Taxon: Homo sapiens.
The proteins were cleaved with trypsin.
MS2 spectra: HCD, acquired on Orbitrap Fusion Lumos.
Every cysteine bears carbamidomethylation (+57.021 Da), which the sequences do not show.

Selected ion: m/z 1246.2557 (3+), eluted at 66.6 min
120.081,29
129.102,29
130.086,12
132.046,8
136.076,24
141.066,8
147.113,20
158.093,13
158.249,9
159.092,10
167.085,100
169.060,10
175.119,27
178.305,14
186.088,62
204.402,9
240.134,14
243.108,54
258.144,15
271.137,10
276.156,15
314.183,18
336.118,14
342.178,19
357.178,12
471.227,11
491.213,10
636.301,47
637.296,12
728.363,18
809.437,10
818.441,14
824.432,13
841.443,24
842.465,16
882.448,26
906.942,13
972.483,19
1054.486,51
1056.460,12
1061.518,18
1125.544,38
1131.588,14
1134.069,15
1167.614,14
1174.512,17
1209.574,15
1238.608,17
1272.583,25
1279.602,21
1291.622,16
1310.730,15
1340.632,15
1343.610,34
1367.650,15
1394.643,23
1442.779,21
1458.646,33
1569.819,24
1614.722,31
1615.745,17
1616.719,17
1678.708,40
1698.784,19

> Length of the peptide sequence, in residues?
A total of 35 residues.

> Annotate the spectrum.
120.081 [immonium F], 129.102 [y1-H2O+], 130.086 [y1-NH3+], 136.076 [immonium Y], 147.113 [y1+], 158.093 [a2+], 169.060 [b2-NH3+], 186.088 [b2+], 243.108 [b3+], 258.144 [y2-H2O+], 276.156 [y2+], 314.183 [a4+], 336.118 [int(GYD)], 342.178 [b4+], 357.178 [int(AGVE)], 471.227 [b5+], 636.301 [y5+], 728.363 [b8+], 818.441 [y7-CH4SO+], 841.443 [b9+], 882.448 [y7+], 1054.486 [y9+], 1125.544 [y10+], 1272.583 [y11+], 1279.602 [y12-CH4SO+], 1310.730 [b13+], 1343.610 [y12+], 1458.646 [y13+], 1569.819 [b15+], 1614.722 [y15-CH4SO+], 1678.708 [y15+]

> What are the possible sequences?
- NAGVEGSLIVEKIMQSSSEVGYDAM(ox)AGDFVNM(ox)VEK, 0.99

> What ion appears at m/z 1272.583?
The peak at m/z 1272.583 is the ion y11+, which here means the last 11 residues (MAGDFVNMVEK), charge 1+.

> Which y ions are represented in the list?
y1, y2, y5, y7, y9, y10, y11, y12, y13 and y15.

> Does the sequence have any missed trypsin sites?
1 left uncut: after K12.

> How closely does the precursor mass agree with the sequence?
Using the theoretical m/z of 1246.2512, one obtains an error of +3.6 ppm.